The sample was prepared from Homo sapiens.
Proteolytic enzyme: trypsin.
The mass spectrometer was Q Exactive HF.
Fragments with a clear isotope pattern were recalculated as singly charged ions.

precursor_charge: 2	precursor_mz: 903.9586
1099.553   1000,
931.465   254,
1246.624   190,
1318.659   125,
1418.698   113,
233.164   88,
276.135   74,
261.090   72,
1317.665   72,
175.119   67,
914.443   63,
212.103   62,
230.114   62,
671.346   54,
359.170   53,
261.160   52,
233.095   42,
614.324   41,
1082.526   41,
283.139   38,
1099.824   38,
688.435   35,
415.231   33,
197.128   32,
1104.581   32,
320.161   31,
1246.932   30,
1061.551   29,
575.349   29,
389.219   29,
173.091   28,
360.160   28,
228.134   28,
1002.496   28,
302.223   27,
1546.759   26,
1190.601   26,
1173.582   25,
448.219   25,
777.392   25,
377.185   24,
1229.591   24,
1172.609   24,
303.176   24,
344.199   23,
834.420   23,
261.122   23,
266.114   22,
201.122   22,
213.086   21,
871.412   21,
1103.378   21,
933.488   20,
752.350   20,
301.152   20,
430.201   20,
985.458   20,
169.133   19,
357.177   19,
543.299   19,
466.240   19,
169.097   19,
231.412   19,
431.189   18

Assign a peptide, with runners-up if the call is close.
LFQTAFPAPYGPSPASR
Confidence: 0.99

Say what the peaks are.
169.097: internal PA; 173.091: internal TA; 175.119: y1; 212.103: internal QT-18; 230.114: internal QT; 233.164: a2; 261.122: internal PY; 261.160: b2; 276.135: internal FQ; 283.139: internal QTA-18; 301.152: internal QTA; 320.161: internal TAF; 389.219: b3; 448.219: internal FQTA; 466.240: y9(2+); 543.299: b5-18; 614.324: y6; 671.346: y7; 834.420: y8; 914.443: y9-17; 931.465: y9; 985.458: y10-17; 1002.496: y10; 1082.526: y11-17; 1099.553: y11; 1229.591: y12-17; 1246.624: y12; 1317.665: y13; 1418.698: y14; 1546.759: y15

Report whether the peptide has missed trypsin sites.
Zero.

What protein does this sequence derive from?
TAF6-like RNA polymerase II p300/CBP-associated factor-associated factor 65 kDa subunit 6L (TAF6L, Q9Y6J9), residues 577 to 593.